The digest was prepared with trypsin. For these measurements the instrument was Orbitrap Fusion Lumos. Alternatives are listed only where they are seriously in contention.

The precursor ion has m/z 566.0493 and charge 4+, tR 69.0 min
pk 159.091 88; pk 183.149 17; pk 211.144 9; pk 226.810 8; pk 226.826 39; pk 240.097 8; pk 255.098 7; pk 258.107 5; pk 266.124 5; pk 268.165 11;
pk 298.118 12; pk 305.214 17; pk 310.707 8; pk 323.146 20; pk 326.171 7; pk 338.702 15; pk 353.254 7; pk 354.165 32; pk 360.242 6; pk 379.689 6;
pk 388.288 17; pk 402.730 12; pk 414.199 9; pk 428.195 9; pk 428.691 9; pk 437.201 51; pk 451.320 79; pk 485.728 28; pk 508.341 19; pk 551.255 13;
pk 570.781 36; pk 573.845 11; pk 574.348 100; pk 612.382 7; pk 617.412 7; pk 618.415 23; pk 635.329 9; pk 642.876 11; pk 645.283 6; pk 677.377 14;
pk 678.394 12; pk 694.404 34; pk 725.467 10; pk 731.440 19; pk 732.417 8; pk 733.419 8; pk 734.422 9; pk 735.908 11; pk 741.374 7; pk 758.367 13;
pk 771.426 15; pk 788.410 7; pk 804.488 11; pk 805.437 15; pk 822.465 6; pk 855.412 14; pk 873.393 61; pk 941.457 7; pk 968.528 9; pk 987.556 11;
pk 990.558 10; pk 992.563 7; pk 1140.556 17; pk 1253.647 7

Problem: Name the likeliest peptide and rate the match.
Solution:
#1 GHQHANLDPLGLWQQDK[+304.2071]	very high, 99%

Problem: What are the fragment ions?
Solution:
  451.320 y1
  694.404 y3
  822.465 y4
  323.146 b3
  266.124 b5²⁺
  645.283 b6
  758.367 b7
  379.689 b7²⁺
  873.393 b8
  437.201 b8²⁺
  485.728 b9²⁺
  1140.556 b11
  570.781 b11²⁺
  1253.647 b12
  677.377 y3-NH3
  338.702 y3-H2O²⁺
  805.437 y4-NH3
  402.730 y4-H2O²⁺
  428.195 b8-H2O²⁺
  428.691 b8-NH3²⁺
  183.149 int(PL-CO)
  211.144 int(PL)
  268.165 int(PLG)
  326.171 int(LDP)
  414.199 int(ANLD)
  159.091 imm. W
  305.214 cleaved tag

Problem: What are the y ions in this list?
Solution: y1, y3 and y4.

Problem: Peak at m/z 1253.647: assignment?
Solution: The peak at m/z 1253.647 is b12: the first 12 residues (GHQHANLDPLGL), charge 1+.

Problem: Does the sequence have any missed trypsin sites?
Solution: Missed cleavages: none.

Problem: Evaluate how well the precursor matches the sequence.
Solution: Referenced to the computed m/z of 566.0491, the error is +0.3 ppm.